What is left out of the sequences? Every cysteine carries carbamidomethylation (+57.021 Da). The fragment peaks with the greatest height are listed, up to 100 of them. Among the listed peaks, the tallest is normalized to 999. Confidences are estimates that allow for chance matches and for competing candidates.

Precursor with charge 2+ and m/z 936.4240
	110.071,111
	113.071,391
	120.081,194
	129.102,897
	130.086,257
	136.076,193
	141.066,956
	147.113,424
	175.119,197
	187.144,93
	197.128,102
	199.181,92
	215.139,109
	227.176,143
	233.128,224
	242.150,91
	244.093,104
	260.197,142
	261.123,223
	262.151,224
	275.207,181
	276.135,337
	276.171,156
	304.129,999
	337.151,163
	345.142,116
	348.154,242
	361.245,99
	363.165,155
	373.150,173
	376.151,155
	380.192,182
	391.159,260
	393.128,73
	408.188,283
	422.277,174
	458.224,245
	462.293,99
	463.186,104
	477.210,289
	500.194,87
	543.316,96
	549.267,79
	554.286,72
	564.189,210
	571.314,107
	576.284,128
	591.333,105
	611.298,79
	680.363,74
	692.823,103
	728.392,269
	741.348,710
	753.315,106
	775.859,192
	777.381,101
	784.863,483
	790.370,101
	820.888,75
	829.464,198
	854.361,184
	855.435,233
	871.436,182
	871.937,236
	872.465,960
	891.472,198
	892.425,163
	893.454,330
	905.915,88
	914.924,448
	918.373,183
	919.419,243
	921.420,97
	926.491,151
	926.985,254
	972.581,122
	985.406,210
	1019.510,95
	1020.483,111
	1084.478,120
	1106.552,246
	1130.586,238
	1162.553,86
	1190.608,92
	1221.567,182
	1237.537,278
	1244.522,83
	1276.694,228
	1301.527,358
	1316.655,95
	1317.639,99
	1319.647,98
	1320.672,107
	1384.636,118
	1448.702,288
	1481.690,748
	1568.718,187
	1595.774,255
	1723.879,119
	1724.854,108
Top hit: [Carbamyl]-PYSPYDSQYHETTLK (fairly confident)
Formula: C84H118N20O29
Theoretical neutral mass: 1870.8374 Da
Organism: Homo sapiens
Observed mass: 1870.833 Da
Order not shown by the fragments: Q8-Y9
Peak identities: {"110.071": "immonium H", "113.071": "a1", "129.102": "y1-H2O", "130.086": "y1-NH3", "136.076": "immonium Y", "141.066": "b1", "147.113": "y1", "260.197": "y2", "276.135": "a2", "304.129": "b2", "348.154": "int(YSP)", "361.245": "y3", "363.165": "a3", "373.150": "b3-H2O", "376.151": "int(PYD)", "391.159": "b3", "462.293": "y4", "591.333": "y5", "692.823": "y11++", "728.392": "y6", "741.348": "y12++", "775.859": "y13-H2O++", "784.863": "y13++", "854.361": "b14-H2O++", "1019.510": "y8", "1106.552": "y9", "1221.567": "y10", "1384.636": "y11", "1481.690": "y12", "1568.718": "y13"}

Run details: Sample organism: Homo sapiens. Experimental condition: material: cell line; strain: SNU119. Proteolytic enzyme: trypsin. Fragmented by HCD.